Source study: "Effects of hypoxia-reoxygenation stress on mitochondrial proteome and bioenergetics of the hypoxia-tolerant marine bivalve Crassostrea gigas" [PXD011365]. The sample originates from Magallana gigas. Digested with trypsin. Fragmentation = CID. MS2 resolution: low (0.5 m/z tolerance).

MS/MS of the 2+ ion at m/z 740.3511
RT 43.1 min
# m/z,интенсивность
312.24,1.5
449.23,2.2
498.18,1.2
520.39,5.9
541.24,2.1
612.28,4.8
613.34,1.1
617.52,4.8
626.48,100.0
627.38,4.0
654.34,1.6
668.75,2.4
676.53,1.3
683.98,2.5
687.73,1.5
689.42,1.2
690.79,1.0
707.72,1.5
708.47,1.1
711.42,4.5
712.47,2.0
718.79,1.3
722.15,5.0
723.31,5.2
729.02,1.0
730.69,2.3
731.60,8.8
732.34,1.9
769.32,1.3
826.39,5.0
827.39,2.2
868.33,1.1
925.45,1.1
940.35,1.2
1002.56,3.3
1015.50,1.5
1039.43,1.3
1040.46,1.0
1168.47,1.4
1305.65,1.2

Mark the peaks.
y3 = 449.23; y4 = 612.28; y5 = 711.42; y6 = 826.39; y8++ = 520.39; y10++ = 626.48; y11++ = 683.98; b6 = 654.34; b7 = 769.32; y10-H2O++ = 617.52; precursor-H2O++ = 731.60; y4 13C = 613.34; y5 13C = 712.47; y6 13C = 827.39

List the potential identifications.
IDPDNVDVYHHR (confidence 99%)

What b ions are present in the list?
b6 and b7.

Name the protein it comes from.
Mitochondrial import receptor subunit TOM70 (CGI_10009693, K1R9P5), residues 365 to 376; it is shared, with other genes numbering 2.

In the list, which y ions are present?
y3, y4, y5, y6, y8, y10 and y11.

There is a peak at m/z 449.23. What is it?
m/z 449.23, ion y3, the last 3 residues (HHR), charge 1+.